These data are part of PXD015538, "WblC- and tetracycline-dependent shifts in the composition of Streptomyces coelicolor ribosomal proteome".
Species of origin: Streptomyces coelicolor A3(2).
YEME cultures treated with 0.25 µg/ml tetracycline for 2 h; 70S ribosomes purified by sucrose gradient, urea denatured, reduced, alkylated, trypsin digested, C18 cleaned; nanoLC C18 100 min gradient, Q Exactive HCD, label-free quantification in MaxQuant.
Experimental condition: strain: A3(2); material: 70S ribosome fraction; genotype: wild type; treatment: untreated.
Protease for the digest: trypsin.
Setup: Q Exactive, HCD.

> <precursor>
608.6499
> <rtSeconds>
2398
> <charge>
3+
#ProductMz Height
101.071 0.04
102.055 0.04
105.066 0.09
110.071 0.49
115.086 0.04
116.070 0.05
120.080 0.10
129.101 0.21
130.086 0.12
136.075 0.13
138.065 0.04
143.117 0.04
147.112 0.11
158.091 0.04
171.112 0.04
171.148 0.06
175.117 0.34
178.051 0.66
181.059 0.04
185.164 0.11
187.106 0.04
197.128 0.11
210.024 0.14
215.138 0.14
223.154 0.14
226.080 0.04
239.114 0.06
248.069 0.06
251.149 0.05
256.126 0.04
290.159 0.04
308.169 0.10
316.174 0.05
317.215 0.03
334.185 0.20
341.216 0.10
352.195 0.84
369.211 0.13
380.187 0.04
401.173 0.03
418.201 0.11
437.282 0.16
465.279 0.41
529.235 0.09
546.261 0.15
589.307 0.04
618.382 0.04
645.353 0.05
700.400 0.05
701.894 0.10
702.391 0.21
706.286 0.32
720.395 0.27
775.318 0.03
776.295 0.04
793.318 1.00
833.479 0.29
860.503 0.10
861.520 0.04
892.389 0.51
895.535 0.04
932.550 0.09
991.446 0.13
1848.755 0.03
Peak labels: 101.071 (imm Q) | 102.055 (imm E) | 110.071 (imm H) | 143.117 (internal-GI-28) | 158.091 (y1-17) | 171.112 (internal-GI) | 175.117 (y1) | 187.106 (internal-VS) | 197.128 (b2-18) | 215.138 (b2) | 223.154 (internal-HI-28) | 239.114 (internal-TH) | 248.069 (internal-SC[Carbamidomethyl]) | 251.149 (internal-HI) | 256.126 (internal-PTG) | 334.185 (b3-18) | 352.195 (b3) | 369.211 (internal-IPTG) | 401.173 (y3-17) | 418.201 (y3) | 437.282 (a4) | 465.279 (b4) | 529.235 (y4-17) | 546.261 (y4) | 702.391 (b7-18) | 706.286 (y5) | 720.395 (b7) | 775.318 (y6-18) | 776.295 (y6-17) | 793.318 (y6) | 833.479 (b8) | 892.389 (y7) | 932.550 (b9) | 991.446 (y8)
Peptide candidates:
#1 LTHIPTGIVVSC[Carbamidomethyl]QNER | secure
Mods: carbamidomethylation on C12
Elemental formula: C77H130N24O25S
Monoisotopic mass: 1822.9360 Da
Bond coverage: 11 of 15
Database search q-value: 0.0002
Protein match: Peptide chain release factor 2 (prfB, Q53915)
Residues: 262-277
Organism: Streptomyces coelicolor
Observed mass: 1822.928 Da